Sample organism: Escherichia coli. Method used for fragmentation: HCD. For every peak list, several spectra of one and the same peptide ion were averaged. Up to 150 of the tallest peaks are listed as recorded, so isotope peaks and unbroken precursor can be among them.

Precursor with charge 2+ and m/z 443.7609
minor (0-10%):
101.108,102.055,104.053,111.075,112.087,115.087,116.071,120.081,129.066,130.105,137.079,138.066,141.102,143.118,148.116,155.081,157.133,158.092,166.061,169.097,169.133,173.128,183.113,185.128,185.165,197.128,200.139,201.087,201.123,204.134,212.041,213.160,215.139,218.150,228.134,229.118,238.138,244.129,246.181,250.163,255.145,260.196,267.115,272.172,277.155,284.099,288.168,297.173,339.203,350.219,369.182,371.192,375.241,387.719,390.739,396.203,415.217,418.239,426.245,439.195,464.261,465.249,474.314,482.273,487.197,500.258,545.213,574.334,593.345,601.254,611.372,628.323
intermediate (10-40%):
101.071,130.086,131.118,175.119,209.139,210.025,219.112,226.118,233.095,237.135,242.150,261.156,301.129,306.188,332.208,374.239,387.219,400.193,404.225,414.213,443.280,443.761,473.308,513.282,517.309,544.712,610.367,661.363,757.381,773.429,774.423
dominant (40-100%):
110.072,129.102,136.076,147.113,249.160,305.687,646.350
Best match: LYHVLNK, high
Calculated mass: 885.5072 Da
Explained intensity: 58%
Cleavages seen: 6 of 6
Organism: Escherichia coli
Order not shown by the fragments: none
Ions assigned: 129.102 y(1)-H2O, 136.076 immonium Y, 110.072 immonium H, 305.687 y(5)^2, 249.160 a(2), 147.113 y(1), 610.367 y(5), 443.761 prec^2, 130.086 y(1)-NH3, 414.213 b(3), 237.135 int HV, 374.239 y(3), 473.308 y(4), 301.129 int YH, 261.156 y(2), 209.139 int HV-CO, 387.219 y(6)^2, 513.282 b(4), 306.188 y(5)^2 M+1, 773.429 y(6), 400.193 int YHV, 350.219 int HVL, 611.372 y(5) M+1, 244.129 y(2)-NH3, 137.079 immonium Y M+1, 387.719 y(6)^2 M+1, 464.261 int HVLN, 185.165 int VL-CO, 396.203 b(3)-H2O, 593.345 y(5)-NH3, 474.314 y(4) M+1, 130.105 y(1)-H2O M+1, 213.160 int VL, 250.163 a(2) M+1, 415.217 b(3) M+1, 277.155 b(2), 375.241 y(3) M+1, 228.134 int LN, 111.075 immonium H M+1, 101.108 immonium K, 297.173 y(5)-NH3^2, 200.139 int LN-CO, 238.138 int HV M+1, 148.116 y(1) M+1